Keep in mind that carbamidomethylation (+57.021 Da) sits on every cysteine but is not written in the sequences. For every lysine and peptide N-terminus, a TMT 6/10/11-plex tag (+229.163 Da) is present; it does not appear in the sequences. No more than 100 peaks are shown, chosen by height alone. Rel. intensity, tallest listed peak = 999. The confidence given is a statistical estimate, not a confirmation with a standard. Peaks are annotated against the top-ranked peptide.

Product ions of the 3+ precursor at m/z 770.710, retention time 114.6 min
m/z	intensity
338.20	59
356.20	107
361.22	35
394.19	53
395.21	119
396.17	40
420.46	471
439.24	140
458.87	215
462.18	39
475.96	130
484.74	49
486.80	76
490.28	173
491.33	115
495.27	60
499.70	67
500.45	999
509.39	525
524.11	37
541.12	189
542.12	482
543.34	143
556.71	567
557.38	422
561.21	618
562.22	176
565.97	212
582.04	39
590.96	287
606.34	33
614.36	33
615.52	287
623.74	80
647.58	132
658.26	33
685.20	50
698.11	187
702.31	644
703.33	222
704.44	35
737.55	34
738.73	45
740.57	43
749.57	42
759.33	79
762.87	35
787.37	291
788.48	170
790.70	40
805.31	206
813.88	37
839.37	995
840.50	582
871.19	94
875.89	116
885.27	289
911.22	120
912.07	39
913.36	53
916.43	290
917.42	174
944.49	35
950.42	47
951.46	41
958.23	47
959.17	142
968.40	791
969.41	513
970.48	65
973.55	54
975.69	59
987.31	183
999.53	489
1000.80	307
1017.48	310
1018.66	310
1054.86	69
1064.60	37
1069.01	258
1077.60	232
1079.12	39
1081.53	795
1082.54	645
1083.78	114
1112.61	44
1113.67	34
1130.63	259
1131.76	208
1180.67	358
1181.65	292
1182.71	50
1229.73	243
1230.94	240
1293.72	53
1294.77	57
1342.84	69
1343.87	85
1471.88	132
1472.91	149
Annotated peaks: y2+ 338.20; y3+ 395.21; y4+ 542.12; y5+ 702.31; y6+ 839.37; y6++ 420.46; y7+ 968.40; y7++ 484.74; y8+ 1081.53; y8++ 541.12; y9+ 1180.67; y9++ 590.96; y10+ 1293.72; y10++ 647.58; y11++ 698.11; y15++ 911.22; y16++ 975.69; b1+ 361.22; b2+ 490.28; b3+ 561.21; b4+ 658.26; b5+ 787.37; b6+ 916.43; b7+ 1017.48; b7++ 509.39; b8+ 1130.63; b8++ 565.97; b9+ 1229.73; b9++ 615.52; b10+ 1342.84; b11+ 1471.88; b12++ 805.31; b13++ 885.27; b15++ 987.31; y7-H2O+ 950.42; b8-H2O+ 1112.61; b8-H2O++ 556.71; b9-H2O++ 606.34; a2+ 462.18; y14++ or b13-H2O++ 875.89; y3+ isotope 396.17; b3+ isotope 562.22; y5+ isotope 703.33; b5+ isotope 788.48; y6+ isotope 840.50; b6+ isotope 917.42; y7+ isotope 969.41; y8+ isotope 1082.54; b8-H2O+ isotope 1113.67; b8+ isotope 1131.76; y9+ isotope 1181.65; b11+ isotope 1472.91
Suggested sequence: MEAPEETLVLEHCFGYR
Confidence in the match: 99%
Chemical formula: C99[13C]4H157N24[15N]O31S2
Theoretical neutral mass: 2309.1023 Da
Cleavages seen: 15 of 16
Protein match: 77 kDa echinoderm microtubule-associated protein (PAPYR_3191, A0ABQ8UN01)
Location: 65-81
Protein's organism: Paratrimastix pyriformis
Measured neutral mass: 2309.108 Da

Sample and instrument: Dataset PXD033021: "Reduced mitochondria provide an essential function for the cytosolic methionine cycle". Sample from Paratrimastix pyriformis. The proteins were cleaved with trypsin. Fragmentation: CID; instrument: Orbitrap Fusion. Fragment m/z values are accurate only to about 0.5.